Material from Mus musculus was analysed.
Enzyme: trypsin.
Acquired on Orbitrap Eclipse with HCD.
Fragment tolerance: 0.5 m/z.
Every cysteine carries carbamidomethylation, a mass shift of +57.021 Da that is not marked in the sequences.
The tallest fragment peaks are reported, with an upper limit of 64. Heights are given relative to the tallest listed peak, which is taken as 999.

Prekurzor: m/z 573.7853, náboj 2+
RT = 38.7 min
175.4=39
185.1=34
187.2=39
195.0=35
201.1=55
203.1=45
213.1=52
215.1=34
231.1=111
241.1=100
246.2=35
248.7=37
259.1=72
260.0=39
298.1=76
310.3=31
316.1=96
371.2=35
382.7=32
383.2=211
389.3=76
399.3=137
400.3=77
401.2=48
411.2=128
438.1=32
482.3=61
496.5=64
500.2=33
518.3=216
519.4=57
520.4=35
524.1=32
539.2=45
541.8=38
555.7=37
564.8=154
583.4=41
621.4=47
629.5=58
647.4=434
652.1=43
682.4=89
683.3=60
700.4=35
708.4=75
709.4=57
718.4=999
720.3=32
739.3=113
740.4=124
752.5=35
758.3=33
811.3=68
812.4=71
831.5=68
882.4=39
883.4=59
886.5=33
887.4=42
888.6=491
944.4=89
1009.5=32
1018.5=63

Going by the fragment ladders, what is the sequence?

A precursor at m/z 573.7853 with charge 2+ means a neutral mass of 1145.556 Da.

y ions: C-terminus first, starting mass water plus a proton (19.018):
y? 389.3: +370.3 = residues not identified by this step
y? 518.3: +129.0 = E
y? 647.4: +129.1 = E
y? 718.4: +71.0 = A
y? 831.5: +113.1 = L/I
y? 888.6: +57.1 = G
Delta mass, final y ion to intact peptide (MH+): 258.0 = a gap consistent with E + E

Stepping through the b ions from the N-terminus, beginning from a proton (1.007):
b2 259.1: +258.1 = a gap consistent with E + E
b3 316.1: +57.0 = G
b? 758.3: +442.2 = residues not identified by this step
The gap from the last b ion to the whole peptide (MH+, less water) is 370.3, which corresponds to residues not identified by this step

The steps fix <258.1>GLAEE<370.3>, where a mass stands for residues that they leave open. L is written for L/I.

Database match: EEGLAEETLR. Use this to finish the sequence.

258.1 Da is EE, whose residues add up to 258.085.
370.3 Da is TLR, whose residues add up to 370.233.
Its calculated mass is 1145.556 Da, and the precursor gives 1145.556.

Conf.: 99%
What each peak is: y6 at 718.4, y8 at 888.6, y5 at 647.4, y4 at 518.3, precursor-H2O²⁺ at 564.8, b4-H2O at 411.2, b7-H2O at 740.4, a2 at 231.1, b2-H2O at 241.1, b3 at 316.1, a9 at 944.4, y3 at 389.3, b3-H2O at 298.1, b2 at 259.1, y7 at 831.5, b5-H2O at 482.3, y4 iso1 at 519.4, y6-H2O at 700.4, b7 at 758.3